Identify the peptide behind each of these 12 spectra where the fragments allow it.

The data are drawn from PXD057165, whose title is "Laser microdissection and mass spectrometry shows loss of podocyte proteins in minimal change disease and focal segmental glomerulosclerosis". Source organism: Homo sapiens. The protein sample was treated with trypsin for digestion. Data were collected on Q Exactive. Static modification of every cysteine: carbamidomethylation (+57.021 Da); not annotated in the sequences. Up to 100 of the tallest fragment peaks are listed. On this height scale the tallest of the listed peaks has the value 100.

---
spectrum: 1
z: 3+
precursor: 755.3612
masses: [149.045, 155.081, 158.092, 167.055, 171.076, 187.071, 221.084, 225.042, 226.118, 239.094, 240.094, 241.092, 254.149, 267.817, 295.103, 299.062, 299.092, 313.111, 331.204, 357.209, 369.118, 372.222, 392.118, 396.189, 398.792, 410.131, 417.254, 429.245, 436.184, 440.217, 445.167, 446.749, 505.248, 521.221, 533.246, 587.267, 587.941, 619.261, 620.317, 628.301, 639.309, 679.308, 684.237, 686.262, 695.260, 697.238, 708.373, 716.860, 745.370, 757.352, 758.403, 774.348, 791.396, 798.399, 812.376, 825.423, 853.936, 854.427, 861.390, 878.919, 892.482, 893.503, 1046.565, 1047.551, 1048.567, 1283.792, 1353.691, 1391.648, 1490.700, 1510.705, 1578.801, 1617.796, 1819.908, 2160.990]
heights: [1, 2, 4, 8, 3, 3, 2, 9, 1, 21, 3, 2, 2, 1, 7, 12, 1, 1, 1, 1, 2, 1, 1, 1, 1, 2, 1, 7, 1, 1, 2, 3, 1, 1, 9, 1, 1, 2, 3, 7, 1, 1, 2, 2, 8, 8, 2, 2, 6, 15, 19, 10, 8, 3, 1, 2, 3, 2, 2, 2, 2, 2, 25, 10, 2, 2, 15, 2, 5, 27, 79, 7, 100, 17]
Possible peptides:
#1 GENGSP[Oxidation]GAPGAP[Oxidation]GHPGPP[Oxidation]GPVGPAGK: unlikely, 35%
Annotated peaks:
| m/z | ion |
|---|---|
| 155.081 | int(PG) |
| 171.076 | int(P[Oxidation]G) |
| 187.071 | b2 |
| 226.118 | int(GAP) |
| 254.149 | int(GPV) |
| 372.222 | y4 |
| 396.189 | int(P[Oxidation]GAPG) |
| 429.245 | y5 |
| 445.167 | b5 |
| 446.749 | y10++ |
| 533.246 | int(PGAP[Oxidation]GH) |
| 825.423 | y19++ |
| 853.936 | y20++ |
| 892.482 | y10 |
| 1046.565 | y12 |
| 1353.691 | y15 |
| 1578.801 | y18 |
| 1819.908 | y21 |

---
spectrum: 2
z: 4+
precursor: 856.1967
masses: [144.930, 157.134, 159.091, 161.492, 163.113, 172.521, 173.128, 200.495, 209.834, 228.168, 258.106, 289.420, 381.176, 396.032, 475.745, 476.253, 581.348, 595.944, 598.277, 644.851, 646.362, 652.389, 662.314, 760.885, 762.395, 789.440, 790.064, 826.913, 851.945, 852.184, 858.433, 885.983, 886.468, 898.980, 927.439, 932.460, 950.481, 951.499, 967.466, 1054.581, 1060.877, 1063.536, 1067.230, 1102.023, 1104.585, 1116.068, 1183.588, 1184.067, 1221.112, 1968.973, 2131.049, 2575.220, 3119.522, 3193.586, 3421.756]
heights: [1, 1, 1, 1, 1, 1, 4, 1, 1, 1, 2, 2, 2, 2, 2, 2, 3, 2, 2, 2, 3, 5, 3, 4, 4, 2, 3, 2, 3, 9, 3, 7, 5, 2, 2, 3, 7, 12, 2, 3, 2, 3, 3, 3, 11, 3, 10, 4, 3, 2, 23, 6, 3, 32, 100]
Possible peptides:
#1 KVADALTNAVAHVDDMPNALSALSDLHAHK[Formyl]LR: possible, 40%
Annotated peaks:
| m/z | ion |
|---|---|
| 228.168 | b2 |
| 581.348 | y4 |
| 644.851 | y11++ |
| 652.389 | y5 |
| 760.885 | b15++ |
| 789.440 | y6 |
| 790.064 | y21+++ |
| 851.945 | precursor-NH3++++ |
| 885.983 | y16++ |
| 951.499 | y17++ |
| 967.466 | b19++ |
| 1054.581 | b11 |
| 1104.585 | y9 |
| 1116.068 | y20++ |
| 3421.756 | precursor |

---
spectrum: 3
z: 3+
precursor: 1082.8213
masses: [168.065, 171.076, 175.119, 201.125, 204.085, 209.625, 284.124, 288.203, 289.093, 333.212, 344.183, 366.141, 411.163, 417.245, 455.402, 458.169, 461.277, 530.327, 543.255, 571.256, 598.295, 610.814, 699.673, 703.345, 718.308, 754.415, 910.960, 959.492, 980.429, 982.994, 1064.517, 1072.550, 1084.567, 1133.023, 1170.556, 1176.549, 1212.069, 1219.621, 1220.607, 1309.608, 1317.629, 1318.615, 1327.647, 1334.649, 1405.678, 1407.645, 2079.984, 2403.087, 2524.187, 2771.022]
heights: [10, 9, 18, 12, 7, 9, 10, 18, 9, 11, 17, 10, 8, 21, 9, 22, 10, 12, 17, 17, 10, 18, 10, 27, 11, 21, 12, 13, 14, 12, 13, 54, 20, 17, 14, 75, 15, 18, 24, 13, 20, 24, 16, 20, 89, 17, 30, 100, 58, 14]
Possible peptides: no confident match

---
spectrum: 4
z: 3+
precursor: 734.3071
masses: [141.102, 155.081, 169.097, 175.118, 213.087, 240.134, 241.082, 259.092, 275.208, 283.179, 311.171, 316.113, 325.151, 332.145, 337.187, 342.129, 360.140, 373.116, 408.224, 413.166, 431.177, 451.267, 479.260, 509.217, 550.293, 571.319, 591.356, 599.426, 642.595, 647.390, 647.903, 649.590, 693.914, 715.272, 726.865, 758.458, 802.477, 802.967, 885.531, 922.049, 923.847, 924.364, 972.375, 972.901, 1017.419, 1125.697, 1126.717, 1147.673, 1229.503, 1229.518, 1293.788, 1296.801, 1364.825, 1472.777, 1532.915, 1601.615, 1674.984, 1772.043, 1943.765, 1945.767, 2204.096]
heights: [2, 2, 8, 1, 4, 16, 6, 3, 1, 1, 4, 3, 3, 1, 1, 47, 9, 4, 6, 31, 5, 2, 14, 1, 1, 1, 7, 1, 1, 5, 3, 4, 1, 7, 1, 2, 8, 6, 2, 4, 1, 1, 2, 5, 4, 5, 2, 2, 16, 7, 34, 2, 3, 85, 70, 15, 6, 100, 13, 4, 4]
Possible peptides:
#1 GTVPGSTPCDPN[Deamidated]SGSCYCKR: probable, 85%
Elemental formula: C87H137N27O34S3 | Theoretical neutral mass: 2199.8983 Da | Residues whose order the peaks leave open: G1-V3, G5-T7, P8-D10, P11-N12, S13-K19
Annotated peaks:
| m/z | ion |
|---|---|
| 175.118 | y1 |
| 240.134 | b3-H2O |
| 337.187 | b4-H2O |
| 509.217 | y8++ |
| 923.847 | y16++ |
| 972.375 | y17++ |
| 1017.419 | y8 |
| 1229.503 | y10 |
| 1601.615 | y13 |
| 1943.765 | y17 |

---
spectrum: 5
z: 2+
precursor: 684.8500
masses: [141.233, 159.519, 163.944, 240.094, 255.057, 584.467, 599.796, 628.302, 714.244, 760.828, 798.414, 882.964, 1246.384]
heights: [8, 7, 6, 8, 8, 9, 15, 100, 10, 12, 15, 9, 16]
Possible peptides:
#1 GIP[Oxidation]GMVGLP[Oxidation]GP[Oxidation]P[Oxidation]GR: unlikely, 35%
Annotated peaks:
| m/z | ion |
|---|---|
| 599.796 | y12++ |
| 628.302 | b7 |
| 798.414 | y8 |

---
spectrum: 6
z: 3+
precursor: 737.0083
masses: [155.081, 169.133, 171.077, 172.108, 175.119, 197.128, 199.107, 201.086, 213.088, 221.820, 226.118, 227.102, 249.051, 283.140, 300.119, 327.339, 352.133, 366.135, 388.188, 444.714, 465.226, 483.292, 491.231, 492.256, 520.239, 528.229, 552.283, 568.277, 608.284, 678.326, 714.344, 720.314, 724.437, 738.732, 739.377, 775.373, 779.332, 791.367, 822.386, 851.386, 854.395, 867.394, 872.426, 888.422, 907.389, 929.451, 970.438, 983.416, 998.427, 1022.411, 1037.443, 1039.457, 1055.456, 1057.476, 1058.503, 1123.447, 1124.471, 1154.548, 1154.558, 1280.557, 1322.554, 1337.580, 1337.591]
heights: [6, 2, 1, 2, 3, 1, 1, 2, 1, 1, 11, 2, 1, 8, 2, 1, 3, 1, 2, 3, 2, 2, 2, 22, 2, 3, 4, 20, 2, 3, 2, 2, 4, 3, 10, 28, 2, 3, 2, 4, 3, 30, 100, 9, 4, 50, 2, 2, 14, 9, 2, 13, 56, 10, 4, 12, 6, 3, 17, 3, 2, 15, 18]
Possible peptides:
#1 RGP[Oxidation]P[Oxidation]GAP[Oxidation]GEMGPQGPPGEP[Oxidation]GFR: unlikely, 35%
Annotated peaks:
| m/z | ion |
|---|---|
| 155.081 | int(GP) |
| 171.077 | int(GP[Oxidation]) |
| 175.119 | y1 |
| 199.107 | int(P[Oxidation]P[Oxidation]-CO) |
| 226.118 | int(PQ) |
| 227.102 | int(P[Oxidation]P[Oxidation]) |
| 283.140 | int(GPQ) |
| 300.119 | int(P[Oxidation]GE) |
| 388.188 | y7++ |
| 465.226 | y9++ |
| 492.256 | y4 |
| 528.229 | b11++ |
| 568.277 | b6 |
| 678.326 | y6 |
| 775.373 | y7 |
| 867.394 | b9 |
| 872.426 | y8 |
| 907.389 | b19-NH3++ |
| 929.451 | y9 |
| 970.438 | a10 |
| 998.427 | b10 |
| 1037.443 | b11-H2O |
| 1055.456 | b11 |
| 1154.558 | y11 |
| 1280.557 | b13 |
| 1337.591 | b14 |

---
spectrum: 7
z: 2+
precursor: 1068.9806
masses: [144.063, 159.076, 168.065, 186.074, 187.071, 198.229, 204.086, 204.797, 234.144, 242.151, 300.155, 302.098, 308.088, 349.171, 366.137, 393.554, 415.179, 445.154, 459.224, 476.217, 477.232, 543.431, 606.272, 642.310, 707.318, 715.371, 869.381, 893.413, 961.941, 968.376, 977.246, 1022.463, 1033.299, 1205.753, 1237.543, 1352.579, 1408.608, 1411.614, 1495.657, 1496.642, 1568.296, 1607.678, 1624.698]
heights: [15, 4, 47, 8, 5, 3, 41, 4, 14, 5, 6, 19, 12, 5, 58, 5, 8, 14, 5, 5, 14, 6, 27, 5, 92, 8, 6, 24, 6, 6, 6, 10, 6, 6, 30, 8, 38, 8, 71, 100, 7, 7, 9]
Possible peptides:
#1 VDNALQ[Deamidated]SGNSQESVTEQDSK: possible, 55%
#2 VDNALQSGN[Deamidated]SQESVTEQDSK: unlikely, 25%
#3 VDN[Deamidated]ALQSGNSQESVTEQDSK: unlikely, 15%
The fragments leave the site open.
Annotated peaks, assuming the first:
| m/z | ion |
|---|---|
| 234.144 | y2 |
| 349.171 | y3 |
| 459.224 | y4-H2O |
| 477.232 | y4 |
| 606.272 | y5 |
| 642.310 | b6 |
| 707.318 | y6 |
| 869.381 | y16++ |
| 893.413 | y8 |
| 961.941 | y18++ |
| 1022.463 | y9 |
| 1237.543 | y11 |
| 1408.608 | y13 |
| 1495.657 | y14 |
| 1607.678 | y15-NH3 |
| 1624.698 | y15 |

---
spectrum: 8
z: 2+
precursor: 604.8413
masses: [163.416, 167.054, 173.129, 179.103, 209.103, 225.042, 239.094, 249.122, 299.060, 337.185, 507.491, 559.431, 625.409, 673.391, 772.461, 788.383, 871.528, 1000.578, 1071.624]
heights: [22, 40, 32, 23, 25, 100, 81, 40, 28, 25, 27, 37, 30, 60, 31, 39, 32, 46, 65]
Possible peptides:
#1 HAEVVASIK[Formyl]AR: probable, 85%
Elemental formula: C52H89N17O16 | Theoretical neutral mass: 1207.6673 Da | Residues whose order the peaks leave open: A6-R11
Annotated peaks:
| m/z | ion |
|---|---|
| 209.103 | b2 |
| 673.391 | y6 |
| 772.461 | y7 |
| 871.528 | y8 |
| 1000.578 | y9 |
| 1071.624 | y10 |

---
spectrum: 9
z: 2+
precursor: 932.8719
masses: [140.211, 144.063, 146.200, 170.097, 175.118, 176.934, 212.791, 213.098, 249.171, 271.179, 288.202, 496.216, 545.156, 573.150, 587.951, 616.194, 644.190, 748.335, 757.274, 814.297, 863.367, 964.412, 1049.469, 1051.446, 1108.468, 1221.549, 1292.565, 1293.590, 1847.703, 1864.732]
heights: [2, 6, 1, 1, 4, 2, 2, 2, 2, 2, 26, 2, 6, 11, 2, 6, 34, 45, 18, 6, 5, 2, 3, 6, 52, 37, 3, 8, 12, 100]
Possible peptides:
#1 CDCHALGSTN[Deamidated]GQCDIR: confident, 99%
Elemental formula: C70H113N25O29S3 | Theoretical neutral mass: 1863.7298 Da | Residues whose order the peaks leave open: C1-H4, G11-D14
Annotated peaks:
| m/z | ion |
|---|---|
| 175.118 | y1 |
| 271.179 | y2-NH3 |
| 288.202 | y2 |
| 545.156 | a4 |
| 573.150 | b4 |
| 616.194 | a5 |
| 644.190 | b5 |
| 748.335 | y6 |
| 757.274 | b6 |
| 814.297 | b7 |
| 863.367 | y7 |
| 964.412 | y8 |
| 1051.446 | y9 |
| 1108.468 | y10 |
| 1221.549 | y11 |
| 1864.732 | precursor |

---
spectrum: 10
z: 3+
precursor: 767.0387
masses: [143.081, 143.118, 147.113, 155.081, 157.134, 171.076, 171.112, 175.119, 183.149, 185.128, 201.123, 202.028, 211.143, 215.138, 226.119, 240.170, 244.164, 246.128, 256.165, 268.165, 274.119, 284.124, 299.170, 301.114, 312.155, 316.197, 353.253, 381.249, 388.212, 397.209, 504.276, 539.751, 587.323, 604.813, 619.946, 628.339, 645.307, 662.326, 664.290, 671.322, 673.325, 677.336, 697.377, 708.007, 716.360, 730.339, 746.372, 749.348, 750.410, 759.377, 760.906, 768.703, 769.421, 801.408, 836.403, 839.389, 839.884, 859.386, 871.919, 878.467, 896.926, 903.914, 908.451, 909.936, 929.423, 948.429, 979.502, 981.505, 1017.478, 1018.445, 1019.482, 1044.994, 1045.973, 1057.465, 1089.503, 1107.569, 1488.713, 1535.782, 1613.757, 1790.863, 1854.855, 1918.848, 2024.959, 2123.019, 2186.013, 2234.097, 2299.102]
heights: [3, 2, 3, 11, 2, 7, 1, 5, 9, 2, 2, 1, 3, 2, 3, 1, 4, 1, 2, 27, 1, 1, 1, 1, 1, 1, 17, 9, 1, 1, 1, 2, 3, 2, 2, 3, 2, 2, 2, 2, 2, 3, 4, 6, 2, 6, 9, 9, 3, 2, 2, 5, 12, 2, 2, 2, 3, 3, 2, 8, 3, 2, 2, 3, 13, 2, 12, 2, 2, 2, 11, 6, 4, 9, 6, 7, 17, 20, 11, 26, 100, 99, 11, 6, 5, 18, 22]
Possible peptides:
#1 IPGLP[Oxidation]GAP[Oxidation]GMRGPEGAM[Oxidation]GLP[Oxidation]GM[Oxidation]R: unlikely, 20%
#2 IPGLP[Oxidation]GAP[Oxidation]GM[Oxidation]RGPEGAMGLP[Oxidation]GM[Oxidation]R: unlikely, 10%
#3 IPGLP[Oxidation]GAP[Oxidation]GMRGP[Oxidation]EGAMGLP[Oxidation]GM[Oxidation]R: unlikely, 5%
The fragments leave the site open.
Annotated peaks, assuming the first:
| m/z | ion |
|---|---|
| 175.119 | y1 |
| 183.149 | a2 |
| 211.143 | b2 |
| 240.170 | a3 |
| 268.165 | b3 |
| 284.124 | int(GPE) |
| 353.253 | a4 |
| 381.249 | b4 |
| 645.307 | y6-NH3 |
| 662.326 | y6 |
| 673.325 | b14-NH3++ |
| 839.389 | y16++ |
| 839.884 | y16++ iso1 |
| 1044.994 | y21++ |
| 1613.757 | y16-CH4SO |
| 1790.863 | b19-NH3 |
| 1854.855 | y19-CH4SO |
| 1918.848 | y19 |
| 2024.959 | y21-CH4SO |
| 2186.013 | y22 |
| 2299.102 | precursor |

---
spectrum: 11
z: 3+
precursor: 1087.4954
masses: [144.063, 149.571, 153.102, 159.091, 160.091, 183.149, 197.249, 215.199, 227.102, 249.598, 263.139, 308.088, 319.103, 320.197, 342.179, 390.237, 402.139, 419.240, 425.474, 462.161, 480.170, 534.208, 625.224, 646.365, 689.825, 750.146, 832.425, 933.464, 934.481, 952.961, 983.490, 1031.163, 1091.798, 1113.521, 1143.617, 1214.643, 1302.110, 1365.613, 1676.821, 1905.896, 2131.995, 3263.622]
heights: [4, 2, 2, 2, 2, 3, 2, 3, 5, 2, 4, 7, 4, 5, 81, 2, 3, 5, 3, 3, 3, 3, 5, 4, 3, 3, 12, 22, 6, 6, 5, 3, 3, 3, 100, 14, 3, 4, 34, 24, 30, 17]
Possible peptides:
#1 NDYSYWLSTPEPMPMSM[Oxidation]APITGENIRPF: possible, 40%
#2 NDYSYWLSTPEPMPM[Oxidation]SMAPITGENIRPF: unlikely, 30%
#3 NDYSYWLSTPEPMP[Oxidation]MSMAPITGENIRPF: unlikely, 20%
The fragments leave the site open.
Annotated peaks, assuming the first:
| m/z | ion |
|---|---|
| 159.091 | Imm-W |
| 227.102 | int(PE) |
| 263.139 | y2 |
| 419.240 | y3 |
| 462.161 | b4-H2O |
| 480.170 | b4 |
| 534.208 | int(PMSM[Oxidation]A) |
| 625.224 | b5-H2O |
| 646.365 | y5 |
| 832.425 | y7 |
| 933.464 | y8 |
| 952.961 | y17++ |
| 1143.617 | y10 |
| 1214.643 | y11 |
| 1676.821 | y15 |

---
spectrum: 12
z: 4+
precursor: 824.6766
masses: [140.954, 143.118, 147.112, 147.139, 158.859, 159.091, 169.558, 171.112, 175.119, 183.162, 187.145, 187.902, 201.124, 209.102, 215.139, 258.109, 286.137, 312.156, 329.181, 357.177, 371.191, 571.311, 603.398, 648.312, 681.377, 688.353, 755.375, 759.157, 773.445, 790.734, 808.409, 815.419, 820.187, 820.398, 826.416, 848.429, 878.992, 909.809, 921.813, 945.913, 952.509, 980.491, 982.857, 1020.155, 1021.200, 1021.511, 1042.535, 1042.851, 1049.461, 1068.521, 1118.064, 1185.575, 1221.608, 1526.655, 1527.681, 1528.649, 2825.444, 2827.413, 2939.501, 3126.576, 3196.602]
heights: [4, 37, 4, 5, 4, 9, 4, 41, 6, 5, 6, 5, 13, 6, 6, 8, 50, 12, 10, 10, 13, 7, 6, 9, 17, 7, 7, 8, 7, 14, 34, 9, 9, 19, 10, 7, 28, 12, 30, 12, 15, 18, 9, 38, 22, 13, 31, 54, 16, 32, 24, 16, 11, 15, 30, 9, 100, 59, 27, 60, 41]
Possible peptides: no reliable match